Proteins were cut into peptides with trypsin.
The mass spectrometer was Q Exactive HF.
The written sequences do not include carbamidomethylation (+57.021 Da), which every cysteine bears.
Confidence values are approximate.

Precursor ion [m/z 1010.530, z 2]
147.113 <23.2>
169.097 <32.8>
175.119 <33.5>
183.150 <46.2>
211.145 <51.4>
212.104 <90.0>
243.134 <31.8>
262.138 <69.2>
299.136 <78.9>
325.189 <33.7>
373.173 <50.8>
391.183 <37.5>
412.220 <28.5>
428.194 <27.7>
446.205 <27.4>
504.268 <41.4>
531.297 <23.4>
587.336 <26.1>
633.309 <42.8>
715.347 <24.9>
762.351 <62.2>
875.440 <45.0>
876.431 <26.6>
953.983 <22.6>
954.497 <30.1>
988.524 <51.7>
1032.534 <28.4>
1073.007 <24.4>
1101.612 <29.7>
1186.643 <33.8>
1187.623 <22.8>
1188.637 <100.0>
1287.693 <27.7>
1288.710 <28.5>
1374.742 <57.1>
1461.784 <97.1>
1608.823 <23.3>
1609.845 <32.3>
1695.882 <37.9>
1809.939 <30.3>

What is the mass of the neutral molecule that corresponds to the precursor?
Multiplying (m/z − 1.00728) by 2 gives a neutral mass of 2019.045 Da.

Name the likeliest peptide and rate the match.
LPNSFSSVSILLEEIEDK - 99%

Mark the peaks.
ion	m/z
y1	147.11
a2	183.15
b2	211.15
internal PN	212.10
internal LE	243.13
y2	262.14
internal PNS	299.14
b3	325.19
y3-18	373.17
y3	391.18
b4	412.22
internal PNSF	446.21
y4	504.27
y5	633.31
b7-18	715.35
y6	762.35
y7	875.44
y17^2+	953.98
y8	988.52
b10	1032.53
y9	1101.61
y10	1188.64
y11	1287.69
y12	1374.74
y13	1461.78
y14	1608.82
y15	1695.88
y16	1809.94

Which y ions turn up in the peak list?
y1, y2, y3, y4, y5, y6, y7, y8, y9, y10, y11, y12, y13, y14, y15, y16 and y17.